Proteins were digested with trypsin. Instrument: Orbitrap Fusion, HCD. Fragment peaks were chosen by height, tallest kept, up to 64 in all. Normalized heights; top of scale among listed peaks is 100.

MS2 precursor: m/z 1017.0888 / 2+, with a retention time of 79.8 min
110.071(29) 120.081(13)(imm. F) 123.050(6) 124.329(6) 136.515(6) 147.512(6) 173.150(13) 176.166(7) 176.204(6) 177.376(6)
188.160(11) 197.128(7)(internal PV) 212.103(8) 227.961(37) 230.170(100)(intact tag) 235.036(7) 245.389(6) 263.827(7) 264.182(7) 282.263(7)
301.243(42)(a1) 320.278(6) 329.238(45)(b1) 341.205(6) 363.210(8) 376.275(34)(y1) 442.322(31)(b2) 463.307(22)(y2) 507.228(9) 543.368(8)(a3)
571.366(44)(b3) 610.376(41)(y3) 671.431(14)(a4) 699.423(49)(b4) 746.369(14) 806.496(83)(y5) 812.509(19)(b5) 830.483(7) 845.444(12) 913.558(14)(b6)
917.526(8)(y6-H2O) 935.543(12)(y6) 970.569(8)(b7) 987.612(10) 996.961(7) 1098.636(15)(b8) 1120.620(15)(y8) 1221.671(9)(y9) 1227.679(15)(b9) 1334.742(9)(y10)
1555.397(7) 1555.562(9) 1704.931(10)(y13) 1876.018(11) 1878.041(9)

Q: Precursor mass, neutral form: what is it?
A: With 1.00728 as the proton mass, (m/z − 1.00728) × 2 = 2032.163 Da.

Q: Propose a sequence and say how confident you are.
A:
#1 (tmt)-VLEQLTGQQ(deam)PVFSK(tmt), 0.99

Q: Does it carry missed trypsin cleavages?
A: No, none.

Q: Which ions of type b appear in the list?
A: b1, b2, b3, b4, b5, b6, b7, b8 and b9.

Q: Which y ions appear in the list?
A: y1, y2, y3, y5, y6, y8, y9, y10 and y13.